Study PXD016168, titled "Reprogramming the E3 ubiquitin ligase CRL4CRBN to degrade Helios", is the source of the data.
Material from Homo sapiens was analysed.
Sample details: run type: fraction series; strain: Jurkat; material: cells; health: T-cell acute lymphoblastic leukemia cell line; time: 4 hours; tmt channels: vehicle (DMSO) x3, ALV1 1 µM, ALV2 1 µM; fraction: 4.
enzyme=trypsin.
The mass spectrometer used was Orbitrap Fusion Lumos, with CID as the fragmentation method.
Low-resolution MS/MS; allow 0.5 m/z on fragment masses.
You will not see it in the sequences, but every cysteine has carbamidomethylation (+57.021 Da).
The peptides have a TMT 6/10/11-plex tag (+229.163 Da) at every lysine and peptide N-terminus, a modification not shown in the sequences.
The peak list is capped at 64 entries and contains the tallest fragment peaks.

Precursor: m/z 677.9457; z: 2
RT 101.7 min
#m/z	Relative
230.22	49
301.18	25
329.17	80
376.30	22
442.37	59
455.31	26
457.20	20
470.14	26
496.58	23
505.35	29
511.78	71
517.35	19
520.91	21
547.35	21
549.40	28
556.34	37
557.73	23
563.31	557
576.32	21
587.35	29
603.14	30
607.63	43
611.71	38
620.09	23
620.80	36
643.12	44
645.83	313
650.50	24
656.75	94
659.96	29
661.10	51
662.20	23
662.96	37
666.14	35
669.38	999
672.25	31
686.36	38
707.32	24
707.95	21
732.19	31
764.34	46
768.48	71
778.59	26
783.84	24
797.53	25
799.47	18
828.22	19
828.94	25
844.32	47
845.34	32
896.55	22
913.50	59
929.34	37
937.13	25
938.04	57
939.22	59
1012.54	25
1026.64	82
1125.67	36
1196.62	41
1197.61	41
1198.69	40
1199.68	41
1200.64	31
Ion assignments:
587.35: y3 +KPN
686.36: y4 +V
799.47: y5 +I
913.50: y6 +N
1026.64: y7 +L
329.17: b1 +V
442.37: b2 +L
556.34: b3 +N
768.48: b5 +IV
1125.67: b6 +K
563.31: b6²⁺
896.55: y6-NH3
301.18: a1
Ranking:
1. VLNIVKPN, probability 99%
Modifications: only the fixed ones | Formula: C57[13C]8H113N13[15N]2O15 | Calculated monoisotopic mass: 1353.8750 Da | Matched intensity: 27% | Backbone bonds with an ion: 6 of 7 | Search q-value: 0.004 | Protein match: Phosphatidate cytidylyltransferase, mitochondrial (TAMM41, Q96BW9)